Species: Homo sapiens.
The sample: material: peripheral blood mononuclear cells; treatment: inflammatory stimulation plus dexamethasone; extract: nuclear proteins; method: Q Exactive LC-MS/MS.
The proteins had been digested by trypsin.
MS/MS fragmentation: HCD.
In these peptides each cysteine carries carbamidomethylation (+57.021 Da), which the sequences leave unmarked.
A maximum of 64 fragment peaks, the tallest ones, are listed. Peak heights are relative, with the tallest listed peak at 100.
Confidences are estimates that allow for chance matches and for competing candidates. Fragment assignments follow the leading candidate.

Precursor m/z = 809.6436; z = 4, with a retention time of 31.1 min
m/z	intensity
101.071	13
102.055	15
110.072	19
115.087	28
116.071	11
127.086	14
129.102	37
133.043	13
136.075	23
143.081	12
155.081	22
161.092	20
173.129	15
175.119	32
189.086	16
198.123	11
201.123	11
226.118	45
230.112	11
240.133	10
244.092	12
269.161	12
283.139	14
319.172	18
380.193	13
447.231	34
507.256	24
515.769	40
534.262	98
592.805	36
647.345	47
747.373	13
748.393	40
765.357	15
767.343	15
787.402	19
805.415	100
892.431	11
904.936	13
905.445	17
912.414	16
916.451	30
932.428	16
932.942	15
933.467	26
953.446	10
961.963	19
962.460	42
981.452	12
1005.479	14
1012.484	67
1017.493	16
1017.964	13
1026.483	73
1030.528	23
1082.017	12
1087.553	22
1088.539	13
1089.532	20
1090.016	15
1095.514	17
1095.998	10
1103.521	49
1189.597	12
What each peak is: 101.07 is Imm-Q; 102.06 is Imm-E; 110.07 is Imm-H; 127.09 is int PG-CO; 133.04 is Imm-C(cam); 155.08 is int PG; 161.09 is a2; 173.13 is int LS-CO; 175.12 is y1; 189.09 is b2; 198.12 is int PQ-CO; 201.12 is int LS; 226.12 is int PQ; 244.09 is int EN; 283.14 is int GPQ; 319.17 is y3; 380.19 is int PGPQ; 447.23 is y5; 507.26 is y11-NH3++; 515.77 is y11++; 534.26 is y6; 592.81 is y13++; 647.35 is y7; 748.39 is y8; 787.40 is y9-H2O; 805.42 is y9; 904.94 is b16++; 905.45 is b16++ M+1; 916.45 is y10-NH3; 933.47 is y10; 953.45 is b17-NH3++; 961.96 is b17++; 962.46 is b17++ M+1; 1017.96 is b18-NH3++; 1026.48 is b18++; 1030.53 is y11; 1087.55 is y12; 1103.52 is b20++
Ranked matches: {"TSSCGVVHRPEREALENEPGPQGTLSGAGSR": 0.90}
Mods: only the fixed ones
Molecular formula: C131H215N45O49S
Monoisotopic mass: 3234.5436 Da
Mass error: +0.5 ppm
Source protein: BLOC-1-related complex subunit 6 (BORCS6, Q96GS4)
Position in protein: 64-94
Taxon: Homo sapiens
Neutral mass: 3234.545 Da
Stretches of unproven order: T1-S2, S3-E16, G27-A28, G29-S30